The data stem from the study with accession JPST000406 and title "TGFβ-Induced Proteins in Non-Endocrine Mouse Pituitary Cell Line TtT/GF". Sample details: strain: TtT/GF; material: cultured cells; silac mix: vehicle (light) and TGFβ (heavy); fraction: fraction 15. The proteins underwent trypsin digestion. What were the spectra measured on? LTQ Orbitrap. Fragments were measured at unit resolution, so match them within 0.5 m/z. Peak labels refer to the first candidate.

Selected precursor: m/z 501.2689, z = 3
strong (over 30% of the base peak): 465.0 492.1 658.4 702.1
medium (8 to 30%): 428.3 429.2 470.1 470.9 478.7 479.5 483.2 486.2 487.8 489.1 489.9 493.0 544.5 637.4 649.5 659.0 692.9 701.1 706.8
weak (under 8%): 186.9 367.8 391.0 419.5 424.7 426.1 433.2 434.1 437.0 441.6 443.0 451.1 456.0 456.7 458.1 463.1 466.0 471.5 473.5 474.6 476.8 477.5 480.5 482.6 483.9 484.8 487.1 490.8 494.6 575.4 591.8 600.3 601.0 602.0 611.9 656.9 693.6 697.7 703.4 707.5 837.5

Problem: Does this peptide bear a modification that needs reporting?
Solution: Yes (a heavy SILAC label on K13).

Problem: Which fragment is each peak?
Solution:
- 637.4: y5
- 837.5: y7 +SI
- 419.5: y7++
- 487.8: y8++ +H
- 544.5: y9++ +L
- 601.0: y10++ +I
- 658.4: y11++ +D
- 702.1: y12++ +S
- 649.5: y11-H2O++
- 692.9: y12-H2O++

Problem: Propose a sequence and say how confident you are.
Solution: VSDILHSIFSSYK[Label:13C(6)]
Posterior probability: 99%
Close rivals: none in contention

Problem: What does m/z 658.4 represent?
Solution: m/z 658.4, ion y11++, the last 11 residues (DILHSIFSSYK), charge 2+.

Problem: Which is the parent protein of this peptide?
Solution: Importin-5 (Ipo5, Q8BKC5), residues 842 to 854.

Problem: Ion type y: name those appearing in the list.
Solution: y5, y7, y8, y9, y10, y11 and y12.